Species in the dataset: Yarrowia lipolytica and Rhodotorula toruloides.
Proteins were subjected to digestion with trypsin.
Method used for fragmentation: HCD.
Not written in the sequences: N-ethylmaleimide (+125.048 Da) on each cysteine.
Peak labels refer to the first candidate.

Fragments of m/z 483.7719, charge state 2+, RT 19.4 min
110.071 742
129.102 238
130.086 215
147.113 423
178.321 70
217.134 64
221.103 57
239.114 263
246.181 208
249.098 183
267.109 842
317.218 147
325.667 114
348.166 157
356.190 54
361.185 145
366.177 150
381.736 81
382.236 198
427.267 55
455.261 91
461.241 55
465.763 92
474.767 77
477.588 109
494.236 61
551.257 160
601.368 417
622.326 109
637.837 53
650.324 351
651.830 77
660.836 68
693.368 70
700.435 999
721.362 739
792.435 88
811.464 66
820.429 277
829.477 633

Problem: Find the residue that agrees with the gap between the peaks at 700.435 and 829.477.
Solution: The difference is 129.042, which corresponds to glutamate (E), residue mass 129.043.

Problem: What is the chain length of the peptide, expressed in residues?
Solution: A total of 10 residues.

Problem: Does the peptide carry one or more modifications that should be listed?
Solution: The answer is no.

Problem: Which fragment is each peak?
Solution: 147.11 y1 +K, 246.18 y2 +V, 317.22 y3 +A, 601.37 y7, 700.44 y8 +V, 829.48 y9 +E, 267.11 b2 +HE, 366.18 b3 +V, 494.24 b5 +GA, 551.26 b6 +G, 650.32 b7 +V, 325.67 b7++, 721.36 b8 +A, 361.19 b8++, 820.43 b9 +V, 129.10 y1-H2O, 130.09 y1-NH3, 811.46 y9-H2O, 249.10 b2-H2O, 348.17 b3-H2O, 239.11 a2, 622.33 a7, 693.37 a8, 792.44 a9, 474.77 p-H2O++, 110.07 H immonium

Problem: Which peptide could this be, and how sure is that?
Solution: HEVGAGVAVK, near certain

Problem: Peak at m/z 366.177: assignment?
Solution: At m/z 366.177 the ion is b3, which denotes the first 3 residues (HEV), charge 1+.